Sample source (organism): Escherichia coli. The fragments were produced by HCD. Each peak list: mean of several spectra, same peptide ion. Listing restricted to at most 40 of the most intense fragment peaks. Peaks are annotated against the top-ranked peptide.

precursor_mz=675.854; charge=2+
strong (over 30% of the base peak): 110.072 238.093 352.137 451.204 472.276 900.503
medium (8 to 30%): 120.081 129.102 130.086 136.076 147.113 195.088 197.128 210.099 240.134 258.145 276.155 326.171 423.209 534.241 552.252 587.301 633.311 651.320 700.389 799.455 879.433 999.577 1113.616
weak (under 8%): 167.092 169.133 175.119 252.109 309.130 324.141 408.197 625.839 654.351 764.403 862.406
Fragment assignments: 110.072 (imm H) | 129.102 (y1-H2O) | 130.086 (y1-NH3) | 147.113 (y1) | 169.133 (int(PV-CO)) | 197.128 (int(PV)) | 210.099 (a2) | 238.093 (b2) | 252.109 (int(HN)) | 258.145 (y2-H2O) | 276.155 (y2) | 324.141 (a3) | 326.171 (int(IDP)) | 352.137 (b3) | 423.209 (a4) | 451.204 (b4) | 472.276 (y4) | 534.241 (b5-H2O) | 552.252 (b5) | 587.301 (y5) | 625.839 (y11++) | 633.311 (b6-H2O) | 651.320 (b6) | 700.389 (y6) | 764.403 (b7) | 799.455 (y7) | 862.406 (b8-NH3) | 879.433 (b8) | 900.503 (y8) | 999.577 (y9) | 1113.616 (y10)
Ranking:
  [+43.0058]-GHNVTVIDPVEK 99%
Modifications: carbamylation on the N-terminus
Chemical formula: C58H95N17O20
Organism: Escherichia coli